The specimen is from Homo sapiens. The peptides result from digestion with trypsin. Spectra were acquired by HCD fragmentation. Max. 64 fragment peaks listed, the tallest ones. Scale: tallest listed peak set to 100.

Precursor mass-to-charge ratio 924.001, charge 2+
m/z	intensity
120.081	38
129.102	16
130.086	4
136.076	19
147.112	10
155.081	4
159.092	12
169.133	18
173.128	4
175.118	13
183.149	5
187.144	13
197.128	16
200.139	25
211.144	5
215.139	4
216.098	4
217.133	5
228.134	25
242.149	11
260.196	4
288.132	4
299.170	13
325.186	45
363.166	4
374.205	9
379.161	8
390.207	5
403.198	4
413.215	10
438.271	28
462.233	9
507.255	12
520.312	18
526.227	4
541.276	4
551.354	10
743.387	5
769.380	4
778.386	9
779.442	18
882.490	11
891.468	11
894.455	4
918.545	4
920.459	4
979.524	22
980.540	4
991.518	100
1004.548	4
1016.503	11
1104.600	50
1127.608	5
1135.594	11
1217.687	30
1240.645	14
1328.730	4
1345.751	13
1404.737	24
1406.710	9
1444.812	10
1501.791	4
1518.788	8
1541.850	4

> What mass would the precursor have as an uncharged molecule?
1845.987 Da, calculated as (m/z − 1.00728) × 2.

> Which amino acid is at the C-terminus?
Arginine, written R.

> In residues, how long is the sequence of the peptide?
17 residues long.

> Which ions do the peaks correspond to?
175.118 [y1] | 390.207 [y4] | 779.442 [y7] | 894.455 [y8] | 991.518 [y9] | 1104.600 [y10] | 1217.687 [y11] | 1345.751 [y12] | 1444.812 [y13] | 1541.850 [y14] | 403.198 [b4] | 1328.730 [y12-NH3] | 288.132 [b3-H2O] | 216.098 [int(GSA)] | 325.186 [int(PVQ)] | 438.271 [int(PVQI)] | 551.354 [int(PVQIL)] | 120.081 [imm(F)] | 136.076 [imm(Y)]

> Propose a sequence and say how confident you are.
ASFPVQILPN(deam)LYLGSAR (99%)

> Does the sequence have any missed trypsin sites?
No missed sites.

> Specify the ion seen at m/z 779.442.
That peak, m/z 779.442, is y7: the last 7 residues (LYLGSAR), charge 1+.